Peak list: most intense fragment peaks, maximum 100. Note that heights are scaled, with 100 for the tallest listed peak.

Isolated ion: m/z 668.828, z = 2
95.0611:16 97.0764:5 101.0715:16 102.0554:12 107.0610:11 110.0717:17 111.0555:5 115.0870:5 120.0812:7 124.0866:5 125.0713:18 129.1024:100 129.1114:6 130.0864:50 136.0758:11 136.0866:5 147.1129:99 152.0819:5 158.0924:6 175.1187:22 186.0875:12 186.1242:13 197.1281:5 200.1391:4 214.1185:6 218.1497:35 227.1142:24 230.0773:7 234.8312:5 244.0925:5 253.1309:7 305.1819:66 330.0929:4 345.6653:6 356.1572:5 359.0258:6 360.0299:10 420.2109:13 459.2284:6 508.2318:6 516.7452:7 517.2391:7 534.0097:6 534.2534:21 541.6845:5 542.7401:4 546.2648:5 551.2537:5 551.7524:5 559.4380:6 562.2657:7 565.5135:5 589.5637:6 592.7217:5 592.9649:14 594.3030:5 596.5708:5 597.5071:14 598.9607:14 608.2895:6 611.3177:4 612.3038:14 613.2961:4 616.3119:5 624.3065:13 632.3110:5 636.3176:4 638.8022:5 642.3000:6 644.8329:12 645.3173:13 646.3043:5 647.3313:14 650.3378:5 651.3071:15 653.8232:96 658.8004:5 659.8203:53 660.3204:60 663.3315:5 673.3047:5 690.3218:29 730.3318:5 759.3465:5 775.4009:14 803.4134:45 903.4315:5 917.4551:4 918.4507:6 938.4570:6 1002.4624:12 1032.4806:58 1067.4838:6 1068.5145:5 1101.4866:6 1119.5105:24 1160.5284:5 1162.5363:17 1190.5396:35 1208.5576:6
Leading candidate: (+26.02)-SREYQLNDSAK
Estimated confidence: leaning
Alternatives: none
Precursor neutral mass: 1335.641 Da
Matched peaks:
m/z 129.1024: y1-H2O
m/z 147.1129: y1
m/z 305.1819: y3
m/z 660.3204: precursor-NH3++
m/z 1032.4806: b8
m/z 659.8203: precursor-H2O++
m/z 130.0864: y1-NH3
m/z 803.4134: b6
m/z 218.1497: y2
m/z 1190.5396: b10
m/z 690.3218: b5
m/z 1119.5105: b9
m/z 534.2534: y5
m/z 101.0715: imm Q
m/z 775.4009: y7
m/z 647.3313: y6
m/z 612.3038: y10++
m/z 420.2109: y4
m/z 102.0554: imm E
m/z 136.0758: imm Y
m/z 562.2657: b4
m/z 516.7452: b8++
m/z 253.1309: b2-NH3
m/z 230.0773: int(ND)
m/z 938.4570: y8
m/z 1067.4838: y9
m/z 508.2318: b8-NH3++
m/z 459.2284: b7++
m/z 1101.4866: b9-H2O
m/z 345.6653: b5++
m/z 551.7524: b9-NH3++
m/z 551.2537: b9-H2O++
m/z 673.3047: b5-NH3
m/z 917.4551: b7
m/z 200.1391: y2-H2O

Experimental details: The study's record names Homo sapiens and Mus musculus. Recorded for this sample: strain: hiPSC-derived induced neurons; material: induced neurons; time: 3 weeks; extract: postsynaptic density fraction. Protease: trypsin. Instrument and fragmentation method: Q Exactive, HCD.